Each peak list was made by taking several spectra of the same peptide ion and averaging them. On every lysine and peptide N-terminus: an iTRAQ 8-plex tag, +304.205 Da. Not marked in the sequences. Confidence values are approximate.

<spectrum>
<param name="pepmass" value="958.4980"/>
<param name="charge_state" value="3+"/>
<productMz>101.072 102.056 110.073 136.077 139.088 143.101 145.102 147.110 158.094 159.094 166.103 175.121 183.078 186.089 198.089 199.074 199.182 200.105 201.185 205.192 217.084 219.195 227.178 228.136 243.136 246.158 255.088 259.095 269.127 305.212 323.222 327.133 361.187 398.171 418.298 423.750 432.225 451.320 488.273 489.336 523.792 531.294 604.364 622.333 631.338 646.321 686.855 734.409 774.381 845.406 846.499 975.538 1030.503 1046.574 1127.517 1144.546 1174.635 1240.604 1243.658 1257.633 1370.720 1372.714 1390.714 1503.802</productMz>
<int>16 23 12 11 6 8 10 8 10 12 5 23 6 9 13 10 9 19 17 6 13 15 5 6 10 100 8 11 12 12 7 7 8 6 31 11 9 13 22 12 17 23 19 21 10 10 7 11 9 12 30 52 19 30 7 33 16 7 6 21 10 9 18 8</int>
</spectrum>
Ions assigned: {"175.121": "y1", "246.158": "y2", "361.187": "y3", "432.225": "y4", "531.294": "y5", "646.321": "y6", "774.381": "y7", "1030.503": "y10", "1144.546": "y11", "1257.633": "y12", "1370.720": "y13", "418.298": "b1", "489.336": "b2", "604.364": "b3", "846.499": "b5", "975.538": "b6", "1046.574": "b7", "1174.635": "b8", "1390.714": "b10", "1503.802": "b11", "158.094": "y1-NH3", "1127.517": "y11-NH3", "1240.604": "y12-NH3", "1243.658": "b9-H2O", "1372.714": "b10-H2O", "186.089": "int NA", "199.074": "int SE-H2O", "199.182": "int II-CO", "200.105": "int AQ", "217.084": "int SE", "227.178": "int II", "228.136": "int LN", "243.136": "int EL", "101.072": "imm(Q)", "102.056": "imm(E)", "305.212": "tag ion"}
Proposed peptides: {"IADELEAQSEIILNANAQDVADAR": "firm, 99%"}
Calculated monoisotopic mass: 2872.4721 Da | Bonds covered: 19 of 23 | Source protein: Gamma-glutamyl phosphate reductase (proA, P07004) | Residues the ladder does not order: E4-L5, S9-E10, A15-A17

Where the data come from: The sample analysed here came from Escherichia coli. The experiment used HCD for fragmentation.